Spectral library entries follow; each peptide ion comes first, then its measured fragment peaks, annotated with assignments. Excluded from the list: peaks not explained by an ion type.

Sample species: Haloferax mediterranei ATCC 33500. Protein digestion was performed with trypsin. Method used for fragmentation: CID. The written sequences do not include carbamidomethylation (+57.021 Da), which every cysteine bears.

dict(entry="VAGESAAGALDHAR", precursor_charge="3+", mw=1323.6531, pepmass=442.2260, mzs=np.array([72.080, 102.055, 129.067, 131.081, 143.118, 159.075, 171.111, 246.153, 256.094, 274.104, 287.136, 345.137, 361.191, 366.182, 370.190, 383.214, 405.714, 409.197, 484.746, 498.237, 531.252, 549.271, 577.781, 604.291, 611.324, 613.306, 682.354, 739.380, 810.416, 881.457]), intensities=np.array([999, 111, 59, 56, 408, 92, 273, 35, 67, 90, 39, 50, 50, 112, 78, 76, 34, 68, 84, 107, 67, 27, 288, 107, 57, 161, 60, 59, 92, 31]), ion=["imm(V)", "imm(E)", "AG internal", "SA-CO internal", "a2", "SA internal", "b2", "y2", "GES-H2O internal", "GES internal", "SAAG internal", "AGES internal", "y7-H2O 2+", "y3-NH3", "y7 2+", "y3", "y8 2+", "y13 3+", "y10 2+", "y4", "b12-H2O 2+", "y11 2+", "y12 2+", "y13-H2O 2+", "y5", "y13 2+", "y6", "y7", "y8", "y9"])
Conf.: 0.99